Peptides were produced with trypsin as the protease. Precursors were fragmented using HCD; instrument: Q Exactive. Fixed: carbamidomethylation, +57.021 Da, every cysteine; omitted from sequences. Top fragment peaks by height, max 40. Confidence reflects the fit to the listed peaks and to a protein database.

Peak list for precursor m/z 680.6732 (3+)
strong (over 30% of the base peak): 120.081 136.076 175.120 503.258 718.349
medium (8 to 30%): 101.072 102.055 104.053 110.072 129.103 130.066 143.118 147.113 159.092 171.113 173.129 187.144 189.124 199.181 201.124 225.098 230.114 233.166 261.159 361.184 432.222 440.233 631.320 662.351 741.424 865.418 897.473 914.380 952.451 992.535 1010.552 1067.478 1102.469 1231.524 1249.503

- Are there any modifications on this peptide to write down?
  No.

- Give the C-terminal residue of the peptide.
  Residue: arginine (R).

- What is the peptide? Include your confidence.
  FLIENGVSLDSFSQAAGER, probability 0.99

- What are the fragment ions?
  immonium Q (101.07); immonium E (102.06); immonium F (120.08); internal-SL-CO (173.13); y1 (175.12); internal-SL (201.12); a2 (233.17); b2 (261.16); y3 (361.18); y4 (432.22); y5 (503.26); y6 (631.32); y7 (718.35); y8 (865.42); y9 (952.45); y10 (1067.48)